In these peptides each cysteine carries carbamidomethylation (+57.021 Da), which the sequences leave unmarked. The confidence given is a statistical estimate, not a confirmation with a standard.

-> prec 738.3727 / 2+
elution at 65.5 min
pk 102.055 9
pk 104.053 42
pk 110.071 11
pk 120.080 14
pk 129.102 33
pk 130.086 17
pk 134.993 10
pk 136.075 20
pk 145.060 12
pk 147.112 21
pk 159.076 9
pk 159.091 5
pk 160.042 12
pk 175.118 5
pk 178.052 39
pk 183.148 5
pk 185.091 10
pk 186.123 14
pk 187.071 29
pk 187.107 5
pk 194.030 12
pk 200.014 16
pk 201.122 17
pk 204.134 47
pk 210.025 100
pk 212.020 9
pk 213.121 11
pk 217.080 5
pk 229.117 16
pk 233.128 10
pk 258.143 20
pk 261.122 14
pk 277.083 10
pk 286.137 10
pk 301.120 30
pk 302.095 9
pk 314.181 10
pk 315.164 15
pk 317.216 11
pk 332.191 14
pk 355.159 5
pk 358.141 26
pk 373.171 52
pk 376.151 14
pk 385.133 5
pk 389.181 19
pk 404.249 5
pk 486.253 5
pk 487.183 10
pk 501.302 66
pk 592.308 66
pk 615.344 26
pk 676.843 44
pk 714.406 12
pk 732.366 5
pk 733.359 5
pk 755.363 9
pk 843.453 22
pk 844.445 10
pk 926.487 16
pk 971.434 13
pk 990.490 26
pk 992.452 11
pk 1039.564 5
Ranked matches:
  SGLDIM(ox)EVNPSLGK, probability 99%
Chemical formula: C62H106N16O23S
Explained intensity: 41%
Cleavages seen: 12 of 13
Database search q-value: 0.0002
Protein match: Arginase-1 (ARG1, P05089)
Marked peaks:
102.055: imm(E)
104.053: imm(M)
129.102: y1-H2O
130.086: y1-NH3
145.060: b2
147.112: y1
186.123: y2-H2O
187.107: y2-NH3
204.134: y2
258.143: b3
286.137: internal-GLD
317.216: y3
355.159: b4-H2O
373.171: b4
376.151: internal-DIM(ox)
404.249: y4
486.253: b5
501.302: y5
615.344: y6
714.406: y7
843.453: y8
926.487: y9-CH4SO
990.490: y9

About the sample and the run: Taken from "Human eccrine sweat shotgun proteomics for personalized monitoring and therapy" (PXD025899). The biological material was derived from Homo sapiens. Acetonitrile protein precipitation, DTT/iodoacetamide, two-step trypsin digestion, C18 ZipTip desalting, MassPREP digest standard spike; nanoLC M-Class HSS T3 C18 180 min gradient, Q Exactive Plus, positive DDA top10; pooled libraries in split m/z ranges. Conditions of this sample: run type: pooled QC. Cleaved with trypsin. How were the spectra acquired? On Q Exactive Plus, using HCD.